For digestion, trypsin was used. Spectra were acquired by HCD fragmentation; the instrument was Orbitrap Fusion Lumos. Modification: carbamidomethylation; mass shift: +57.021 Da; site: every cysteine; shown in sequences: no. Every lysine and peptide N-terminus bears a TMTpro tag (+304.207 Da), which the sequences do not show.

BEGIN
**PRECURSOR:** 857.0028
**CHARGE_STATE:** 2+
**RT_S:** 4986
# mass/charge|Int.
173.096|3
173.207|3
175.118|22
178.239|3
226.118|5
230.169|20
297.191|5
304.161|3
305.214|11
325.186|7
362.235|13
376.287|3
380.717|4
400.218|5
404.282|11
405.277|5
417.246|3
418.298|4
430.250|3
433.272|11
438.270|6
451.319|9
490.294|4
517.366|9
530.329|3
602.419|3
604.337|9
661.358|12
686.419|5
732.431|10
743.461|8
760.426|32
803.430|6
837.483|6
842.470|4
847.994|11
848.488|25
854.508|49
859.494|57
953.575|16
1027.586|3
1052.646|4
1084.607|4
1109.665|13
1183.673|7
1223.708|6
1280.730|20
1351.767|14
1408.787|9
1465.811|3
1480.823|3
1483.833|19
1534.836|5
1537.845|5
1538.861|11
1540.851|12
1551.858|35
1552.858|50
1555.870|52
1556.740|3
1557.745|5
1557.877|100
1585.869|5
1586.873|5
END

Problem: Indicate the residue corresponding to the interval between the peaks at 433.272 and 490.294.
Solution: Here the gap is 57.022, a match for glycine (G) with its residue mass of 57.021.

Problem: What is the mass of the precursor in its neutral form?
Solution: 1711.991 Da = 2 × (m/z − 1.00728).

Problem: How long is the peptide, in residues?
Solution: It contains 15 residues.

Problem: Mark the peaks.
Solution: b7 (859.494), y8 (854.508), b6 (760.426), p-NH3^2 (848.488), y1 (175.118), y13 (1280.730), y9 (953.575), y14 (1351.767), b1 (362.235), y11 (1109.665), b5 (661.358), p-H2O^2 (847.994), b2 (433.272), whole tag (305.214), a6 (732.431), b4 (604.337), b11 (1183.673), internal VPAG (325.186), y12 (1223.708), y8-NH3 (837.483), internal PAGVI (438.270), y6 (686.419), internal PAG (226.118), a2 (405.277), y3-NH3 (400.218), y10 (1052.646), b10 (1084.607), b7-NH3 (842.470), b3 (490.294), y3 (417.246), y2 (304.161), b9 (1027.586), y4 (530.329)

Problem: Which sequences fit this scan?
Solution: GAGNGVVPAGVILER - firm